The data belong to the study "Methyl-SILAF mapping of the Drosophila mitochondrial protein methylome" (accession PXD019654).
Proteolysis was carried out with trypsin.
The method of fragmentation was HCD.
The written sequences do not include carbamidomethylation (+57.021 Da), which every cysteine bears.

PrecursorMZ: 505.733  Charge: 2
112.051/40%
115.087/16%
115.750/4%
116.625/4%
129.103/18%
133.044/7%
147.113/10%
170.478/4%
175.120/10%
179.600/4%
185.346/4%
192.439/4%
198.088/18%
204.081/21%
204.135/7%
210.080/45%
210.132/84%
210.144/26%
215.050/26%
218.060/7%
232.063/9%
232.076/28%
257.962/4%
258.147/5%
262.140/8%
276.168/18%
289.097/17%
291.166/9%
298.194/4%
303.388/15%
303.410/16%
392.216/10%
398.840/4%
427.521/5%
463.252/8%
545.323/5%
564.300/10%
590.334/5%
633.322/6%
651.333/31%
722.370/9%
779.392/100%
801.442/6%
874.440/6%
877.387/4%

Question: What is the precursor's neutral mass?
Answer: 1009.451 Da = 2 × (m/z − 1.00728).

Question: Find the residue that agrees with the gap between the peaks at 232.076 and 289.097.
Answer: Between the peaks lies a gap of 57.021, matching glycine (G), for which the residue mass is 57.021.

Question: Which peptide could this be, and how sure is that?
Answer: ACGASTATGSK (prob. 0.99)

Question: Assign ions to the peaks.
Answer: 129.103 is y1-H2O, 133.044 is Imm-C(cam), 147.113 is y1, 204.081 is a2, 232.076 is b2, 289.097 is b3, 291.166 is y3, 392.216 is y4, 463.252 is y5, 564.300 is y6, 633.322 is y7-H2O, 651.333 is y7, 722.370 is y8, 779.392 is y9

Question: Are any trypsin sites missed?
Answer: Zero missed sites.

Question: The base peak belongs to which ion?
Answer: The peak at m/z 779.392 is assigned to y9, which represents the last 9 residues (GASTATGSK), charge 1+.

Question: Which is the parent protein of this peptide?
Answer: 2-oxoglutarate dehydrogenase, mitochondrial (Ogdh1, A8JNU6), residues 1078 to 1088.

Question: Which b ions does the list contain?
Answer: b2 and b3.